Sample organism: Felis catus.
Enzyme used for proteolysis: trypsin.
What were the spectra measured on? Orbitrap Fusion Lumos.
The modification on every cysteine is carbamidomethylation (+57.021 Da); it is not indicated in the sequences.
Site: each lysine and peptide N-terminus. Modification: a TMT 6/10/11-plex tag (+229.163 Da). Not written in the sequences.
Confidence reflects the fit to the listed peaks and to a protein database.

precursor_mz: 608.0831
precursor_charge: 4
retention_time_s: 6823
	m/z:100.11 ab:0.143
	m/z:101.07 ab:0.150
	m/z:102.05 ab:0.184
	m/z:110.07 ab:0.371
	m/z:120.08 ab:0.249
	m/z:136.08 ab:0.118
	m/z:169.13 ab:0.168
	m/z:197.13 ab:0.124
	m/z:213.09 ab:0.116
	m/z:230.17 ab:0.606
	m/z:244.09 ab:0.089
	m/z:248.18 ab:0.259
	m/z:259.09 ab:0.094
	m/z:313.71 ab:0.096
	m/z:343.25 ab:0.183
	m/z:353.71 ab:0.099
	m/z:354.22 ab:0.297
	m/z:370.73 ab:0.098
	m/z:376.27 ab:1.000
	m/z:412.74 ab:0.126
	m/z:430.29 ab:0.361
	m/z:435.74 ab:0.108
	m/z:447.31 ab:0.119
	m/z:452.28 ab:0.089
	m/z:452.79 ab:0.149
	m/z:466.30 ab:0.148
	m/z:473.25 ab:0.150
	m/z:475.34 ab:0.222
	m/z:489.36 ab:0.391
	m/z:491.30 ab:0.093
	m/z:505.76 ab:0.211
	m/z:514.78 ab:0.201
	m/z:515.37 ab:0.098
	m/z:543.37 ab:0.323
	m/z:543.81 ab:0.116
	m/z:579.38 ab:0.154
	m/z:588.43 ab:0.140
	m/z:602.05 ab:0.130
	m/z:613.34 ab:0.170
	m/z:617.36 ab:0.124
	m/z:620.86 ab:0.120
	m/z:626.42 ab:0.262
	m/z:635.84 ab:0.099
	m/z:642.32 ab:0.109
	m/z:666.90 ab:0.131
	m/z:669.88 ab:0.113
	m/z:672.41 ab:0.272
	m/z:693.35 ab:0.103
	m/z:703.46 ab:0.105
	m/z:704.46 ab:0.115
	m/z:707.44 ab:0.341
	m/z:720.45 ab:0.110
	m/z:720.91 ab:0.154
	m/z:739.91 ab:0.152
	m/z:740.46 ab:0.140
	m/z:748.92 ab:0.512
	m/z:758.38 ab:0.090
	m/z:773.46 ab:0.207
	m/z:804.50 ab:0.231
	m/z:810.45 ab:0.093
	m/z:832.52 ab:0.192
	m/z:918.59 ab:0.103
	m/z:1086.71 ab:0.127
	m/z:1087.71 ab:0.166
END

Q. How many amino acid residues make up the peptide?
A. 17 amino acid residues.

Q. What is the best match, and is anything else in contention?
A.
- ISIEM[Oxidation]NGTLEDQLNHLK (99%)

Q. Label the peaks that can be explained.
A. [(376.27, "y1 +K"), (489.36, "y2 +L"), (626.42, "y3 +H"), (313.71, "y3++"), (740.46, "y4 +N"), (370.73, "y4++"), (491.30, "y6++ +QL"), (613.34, "y8++ +ED"), (669.88, "y9++ +L"), (748.92, "y11++ +GT"), (343.25, "b1 +I"), (430.29, "b2 +S"), (543.37, "b3 +I"), (672.41, "b4 +E"), (739.91, "y11-H2O++"), (515.37, "a3"), (101.07, "immonium Q"), (102.05, "immonium E"), (110.07, "immonium H"), (230.17, "tag ion")]
Another precursor seems to contribute: VHIQPVITDLVK (3+, m/z 607.39): b2 466.30, y2 475.34, b3 579.38, y3 588.43, y4 703.46, b4 707.44, y5 804.50